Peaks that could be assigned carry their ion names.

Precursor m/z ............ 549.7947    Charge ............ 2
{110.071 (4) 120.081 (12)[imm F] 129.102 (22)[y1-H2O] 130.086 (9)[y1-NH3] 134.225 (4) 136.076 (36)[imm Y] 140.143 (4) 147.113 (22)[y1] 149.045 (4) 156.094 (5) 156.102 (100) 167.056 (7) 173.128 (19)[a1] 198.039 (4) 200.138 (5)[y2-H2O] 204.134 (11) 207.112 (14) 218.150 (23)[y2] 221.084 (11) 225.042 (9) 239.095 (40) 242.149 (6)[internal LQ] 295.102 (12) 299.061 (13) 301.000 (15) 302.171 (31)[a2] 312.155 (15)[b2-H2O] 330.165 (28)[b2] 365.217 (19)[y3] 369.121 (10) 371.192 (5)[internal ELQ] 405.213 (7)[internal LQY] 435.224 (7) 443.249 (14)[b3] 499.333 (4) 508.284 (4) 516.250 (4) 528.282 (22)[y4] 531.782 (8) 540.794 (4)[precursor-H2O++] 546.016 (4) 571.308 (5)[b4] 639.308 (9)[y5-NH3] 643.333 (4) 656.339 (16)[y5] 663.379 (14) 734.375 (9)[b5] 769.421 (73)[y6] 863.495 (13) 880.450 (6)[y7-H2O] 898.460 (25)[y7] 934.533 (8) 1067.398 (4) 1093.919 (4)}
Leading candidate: K[+72.0211]ELQYFAK
Probability correct: 0.90
Also possible: nothing close
PTMs: lactylation on K1
Molecular formula: C52H79N11O15
Theoretical neutral mass: 1097.5757 Da
Precursor error: -0.8 ppm
Matched intensity: 56%
Bonds covered: 7 of 7
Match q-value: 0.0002
Observed mass: 1097.575 Da

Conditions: Material from Frankliniella sp. BIOUG14947-G11 was analysed. Conditions of this sample: material: whole insect; extract: anti-lactyllysine immunoaffinity enrichment. Enzyme used for proteolysis: trypsin. Instrument: Q Exactive HF; fragmentation: HCD.